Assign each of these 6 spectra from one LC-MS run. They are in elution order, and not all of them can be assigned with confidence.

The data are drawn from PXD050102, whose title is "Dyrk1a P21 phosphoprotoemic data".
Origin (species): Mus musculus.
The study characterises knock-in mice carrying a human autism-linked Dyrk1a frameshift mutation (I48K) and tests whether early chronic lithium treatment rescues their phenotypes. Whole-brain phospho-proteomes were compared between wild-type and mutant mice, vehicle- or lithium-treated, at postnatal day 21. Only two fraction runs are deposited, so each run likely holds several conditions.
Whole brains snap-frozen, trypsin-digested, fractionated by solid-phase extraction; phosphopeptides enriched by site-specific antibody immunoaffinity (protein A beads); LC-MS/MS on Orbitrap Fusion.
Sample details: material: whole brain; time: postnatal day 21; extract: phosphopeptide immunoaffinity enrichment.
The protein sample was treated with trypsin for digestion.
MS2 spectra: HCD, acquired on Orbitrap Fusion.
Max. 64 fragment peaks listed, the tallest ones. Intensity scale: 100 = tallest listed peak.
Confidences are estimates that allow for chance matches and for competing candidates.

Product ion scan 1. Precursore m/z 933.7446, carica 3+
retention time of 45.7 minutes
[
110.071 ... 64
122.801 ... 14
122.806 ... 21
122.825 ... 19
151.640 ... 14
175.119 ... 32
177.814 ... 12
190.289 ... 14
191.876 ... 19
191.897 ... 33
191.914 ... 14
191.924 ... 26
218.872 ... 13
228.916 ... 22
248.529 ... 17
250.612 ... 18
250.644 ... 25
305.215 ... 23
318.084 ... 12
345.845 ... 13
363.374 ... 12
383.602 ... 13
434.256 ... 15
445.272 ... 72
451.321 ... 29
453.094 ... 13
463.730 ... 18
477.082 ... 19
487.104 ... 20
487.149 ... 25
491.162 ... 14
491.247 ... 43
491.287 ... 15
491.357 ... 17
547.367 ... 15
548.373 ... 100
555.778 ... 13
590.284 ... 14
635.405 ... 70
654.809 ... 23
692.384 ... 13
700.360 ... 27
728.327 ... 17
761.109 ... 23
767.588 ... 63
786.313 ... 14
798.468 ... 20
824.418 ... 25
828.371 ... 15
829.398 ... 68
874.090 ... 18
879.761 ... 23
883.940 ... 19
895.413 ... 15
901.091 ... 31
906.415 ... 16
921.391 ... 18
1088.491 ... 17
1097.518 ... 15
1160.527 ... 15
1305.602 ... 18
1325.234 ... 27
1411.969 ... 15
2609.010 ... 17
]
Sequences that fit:
- [+304.2071]-EHEEPTT[+79.9663]SEM[+15.9949]AEETYSPK[+304.2071] [uncertain, 40%]
- [+304.2071]-EHEEPT[+79.9663]TSEM[+15.9949]AEETYSPK[+304.2071] [outside chance, 25%]
- [+304.2071]-EHEEPTTS[+79.9663]EM[+15.9949]AEETYSPK[+304.2071] [outside chance, 20%]
The peaks do not settle the modification site.
Explained peaks for the first candidate:
548.373  y2+
635.405  y3+
829.398  b4+
110.071  imm. H
901.091  prec-H3PO4+++
451.321  y1+
700.360  b3+
305.215  cleaved tag
798.468  y4+
463.730  b5++
434.256  b1+
786.313  b10++
555.778  b7-H3PO4++

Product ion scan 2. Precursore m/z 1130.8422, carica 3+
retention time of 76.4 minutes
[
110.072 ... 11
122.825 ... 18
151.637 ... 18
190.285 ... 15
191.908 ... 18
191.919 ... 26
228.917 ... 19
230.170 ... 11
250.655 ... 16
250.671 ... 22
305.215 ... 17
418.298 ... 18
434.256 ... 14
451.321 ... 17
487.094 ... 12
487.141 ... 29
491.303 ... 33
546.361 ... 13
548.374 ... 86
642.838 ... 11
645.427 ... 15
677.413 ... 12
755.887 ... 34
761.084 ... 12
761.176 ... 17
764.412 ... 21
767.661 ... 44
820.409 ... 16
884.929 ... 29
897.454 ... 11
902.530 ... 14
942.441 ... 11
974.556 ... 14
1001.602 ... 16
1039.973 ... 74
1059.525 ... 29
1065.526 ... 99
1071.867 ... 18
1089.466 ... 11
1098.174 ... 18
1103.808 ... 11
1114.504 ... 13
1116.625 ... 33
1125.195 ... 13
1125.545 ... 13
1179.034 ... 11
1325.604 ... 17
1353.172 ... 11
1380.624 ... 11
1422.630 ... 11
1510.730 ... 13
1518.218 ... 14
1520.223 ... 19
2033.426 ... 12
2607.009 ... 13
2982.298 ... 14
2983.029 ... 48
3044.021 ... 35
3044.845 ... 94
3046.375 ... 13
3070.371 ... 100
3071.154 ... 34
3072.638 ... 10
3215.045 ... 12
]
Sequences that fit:
- [+304.2071]-IQVQEVDGS[+79.9663]S[+79.9663]DEEPERPAEASATSAPAR [probable, 90%]
Explained peaks:
755.887  y15++
1116.625  b7+
884.929  y17++
1098.174  prec-H3PO4+++
418.298  b1+
305.215  cleaved tag
1001.602  b6+
820.409  y16++
645.427  b3+
902.530  b5+
546.361  b2+
942.441  y18++
642.838  y13++

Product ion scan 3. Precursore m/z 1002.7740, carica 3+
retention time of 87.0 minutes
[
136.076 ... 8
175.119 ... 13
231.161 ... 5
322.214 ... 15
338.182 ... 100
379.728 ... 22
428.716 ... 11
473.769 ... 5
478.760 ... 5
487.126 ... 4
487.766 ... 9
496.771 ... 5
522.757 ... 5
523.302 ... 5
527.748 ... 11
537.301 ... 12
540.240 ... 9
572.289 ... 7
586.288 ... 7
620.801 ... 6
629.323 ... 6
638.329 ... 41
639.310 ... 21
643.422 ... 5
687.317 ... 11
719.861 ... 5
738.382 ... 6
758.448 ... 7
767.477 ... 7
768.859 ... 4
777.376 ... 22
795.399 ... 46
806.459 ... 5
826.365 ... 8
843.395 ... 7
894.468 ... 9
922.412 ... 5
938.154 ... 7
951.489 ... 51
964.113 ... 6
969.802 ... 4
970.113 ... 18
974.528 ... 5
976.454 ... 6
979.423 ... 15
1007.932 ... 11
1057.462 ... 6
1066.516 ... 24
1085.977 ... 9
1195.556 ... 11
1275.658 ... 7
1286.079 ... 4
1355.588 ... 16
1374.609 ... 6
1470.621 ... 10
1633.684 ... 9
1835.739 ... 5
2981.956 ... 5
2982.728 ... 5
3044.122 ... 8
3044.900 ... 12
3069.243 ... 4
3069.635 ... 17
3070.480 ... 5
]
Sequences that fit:
- [+304.2071]-RIS[+79.9663]DSEVSDYDC[+57.0215]EDGVGVVSDYR [secure, 99%]
Explained peaks:
338.182  y2+
951.489  y9+
795.399  y7+
638.329  b9-H3PO4++
1066.516  y10+
379.728  b4-H3PO4++
639.310  y5+
970.113  prec-H3PO4+++
1355.588  y12+
979.423  b14-H3PO4++
322.214  b3-H3PO4++
175.119  y1+
537.301  b7-H3PO4++
527.748  b6-H2O++
428.716  b4++
687.317  b9++
1195.556  y11+
1007.932  b15-H3PO4++
1470.621  y13+
540.240  y4+
487.766  b6-H3PO4++
1085.977  b17-H3PO4++
894.468  y8+
1633.684  y14+
136.076  imm. Y
826.365  b11++
1275.658  b9-H3PO4+
586.288  b7++
758.448  b4-H3PO4+
738.382  y6+
620.801  b8-H2O++
1057.462  b16-H3PO4++
231.161  b1++
1835.739  y16+
643.422  b3-H3PO4+
974.528  b6-H3PO4+
719.861  b10-H3PO4++
1286.079  b21-H3PO4++

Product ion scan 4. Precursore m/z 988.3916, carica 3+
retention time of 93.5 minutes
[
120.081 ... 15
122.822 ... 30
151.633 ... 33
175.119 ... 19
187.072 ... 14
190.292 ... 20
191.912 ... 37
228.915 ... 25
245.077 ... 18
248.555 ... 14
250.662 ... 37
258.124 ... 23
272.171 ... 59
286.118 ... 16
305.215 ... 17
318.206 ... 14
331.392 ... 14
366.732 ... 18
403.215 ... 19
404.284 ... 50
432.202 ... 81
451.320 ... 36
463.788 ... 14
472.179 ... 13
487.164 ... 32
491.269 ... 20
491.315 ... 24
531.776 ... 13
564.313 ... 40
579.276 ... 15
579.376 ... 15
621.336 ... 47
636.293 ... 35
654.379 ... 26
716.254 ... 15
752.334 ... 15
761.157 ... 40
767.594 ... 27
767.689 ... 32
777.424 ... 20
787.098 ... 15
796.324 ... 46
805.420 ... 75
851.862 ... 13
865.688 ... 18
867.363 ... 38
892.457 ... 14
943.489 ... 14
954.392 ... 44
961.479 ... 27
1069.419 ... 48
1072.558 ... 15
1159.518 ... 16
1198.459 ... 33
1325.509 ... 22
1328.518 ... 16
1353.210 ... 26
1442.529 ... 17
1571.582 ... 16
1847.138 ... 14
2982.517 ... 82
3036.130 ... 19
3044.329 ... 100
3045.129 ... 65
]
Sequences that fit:
- [+304.2071]-VC[+57.0215]GPSSS[+79.9663]FGEEDEEDSAC[+57.0215]GFC[+57.0215]PR [probable, 90%]
- [+304.2071]-VC[+57.0215]GPSS[+79.9663]SFGEEDEEDSAC[+57.0215]GFC[+57.0215]PR [outside chance, 10%]
The peaks do not settle the modification site.
Explained peaks for the first candidate:
432.202  y3+
805.420  b5+
272.171  y2+
404.284  b1+
1069.419  y9+
621.336  b3+
796.324  y6+
954.392  y8+
564.313  b2+
867.363  y7+
636.293  y5+
1198.459  y10+
961.479  b7-H3PO4+
777.424  a5+
175.119  y1+
1442.529  y12+
305.215  cleaved tag
1571.582  y13+
120.081  imm. F
579.276  y4+
892.457  b6+

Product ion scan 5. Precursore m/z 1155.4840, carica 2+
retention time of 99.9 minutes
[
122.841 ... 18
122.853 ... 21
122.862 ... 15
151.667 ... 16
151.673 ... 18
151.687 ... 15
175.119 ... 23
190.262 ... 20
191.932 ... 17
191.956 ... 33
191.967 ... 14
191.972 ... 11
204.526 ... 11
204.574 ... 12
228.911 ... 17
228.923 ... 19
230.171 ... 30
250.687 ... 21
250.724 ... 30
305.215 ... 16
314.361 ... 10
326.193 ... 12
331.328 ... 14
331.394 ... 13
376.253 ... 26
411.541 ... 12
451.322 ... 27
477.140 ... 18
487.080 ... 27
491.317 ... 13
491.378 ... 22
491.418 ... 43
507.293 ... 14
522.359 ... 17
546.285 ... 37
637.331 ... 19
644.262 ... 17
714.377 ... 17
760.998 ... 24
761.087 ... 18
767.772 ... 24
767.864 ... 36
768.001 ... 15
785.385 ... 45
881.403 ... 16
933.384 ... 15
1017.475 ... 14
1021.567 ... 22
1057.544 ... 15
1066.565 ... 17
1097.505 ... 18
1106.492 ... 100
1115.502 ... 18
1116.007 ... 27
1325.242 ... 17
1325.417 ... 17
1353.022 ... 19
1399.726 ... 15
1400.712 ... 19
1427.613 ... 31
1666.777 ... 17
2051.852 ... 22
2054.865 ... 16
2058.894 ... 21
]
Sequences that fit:
- [+304.2071]-AMYDYS[+79.9663]AQDEDEVSFR [probable, 90%]
Explained peaks:
1106.492  prec-H3PO4++
785.385  b4+
1427.613  y12-H3PO4+
376.253  b1+
175.119  y1+
637.331  y5+
881.403  y7+
305.215  cleaved tag
507.293  b2+
1017.475  b6-H3PO4+

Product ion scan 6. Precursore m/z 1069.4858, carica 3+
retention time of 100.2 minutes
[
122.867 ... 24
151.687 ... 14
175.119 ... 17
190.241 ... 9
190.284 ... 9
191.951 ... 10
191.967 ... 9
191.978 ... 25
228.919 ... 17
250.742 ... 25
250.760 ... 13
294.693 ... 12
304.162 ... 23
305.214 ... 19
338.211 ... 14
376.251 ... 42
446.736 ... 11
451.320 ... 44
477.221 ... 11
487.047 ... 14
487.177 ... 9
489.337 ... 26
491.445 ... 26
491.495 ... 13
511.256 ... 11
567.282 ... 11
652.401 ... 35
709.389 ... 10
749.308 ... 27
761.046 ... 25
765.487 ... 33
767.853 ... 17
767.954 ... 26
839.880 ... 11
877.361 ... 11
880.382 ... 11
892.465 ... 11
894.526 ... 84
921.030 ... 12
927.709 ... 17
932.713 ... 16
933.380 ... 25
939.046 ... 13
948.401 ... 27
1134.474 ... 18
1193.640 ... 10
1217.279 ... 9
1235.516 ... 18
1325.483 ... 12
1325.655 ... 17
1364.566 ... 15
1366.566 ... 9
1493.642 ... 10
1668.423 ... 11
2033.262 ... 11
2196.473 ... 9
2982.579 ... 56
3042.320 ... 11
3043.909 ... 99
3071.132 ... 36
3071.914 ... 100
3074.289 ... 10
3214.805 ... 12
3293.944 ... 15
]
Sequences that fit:
- [+304.2071]-ALYLEPSDGVS[+79.9663]PTQETGEAQSQDDER [probable, 90%]
- [+304.2071]-ALYLEPSDGVSPT[+79.9663]QETGEAQSQDDER [outside chance, 5%]
The peaks do not settle the modification site.
Explained peaks for the first candidate:
894.526  b5+
376.251  b1+
652.401  b3+
765.487  b4+
749.308  y6+
948.401  y8+
489.337  b2+
304.162  y2+
305.214  cleaved tag
1134.474  y10+
1235.516  y11+
175.119  y1+
1364.566  y12+
877.361  y7+
880.382  y16-H3PO4++
1193.640  b8+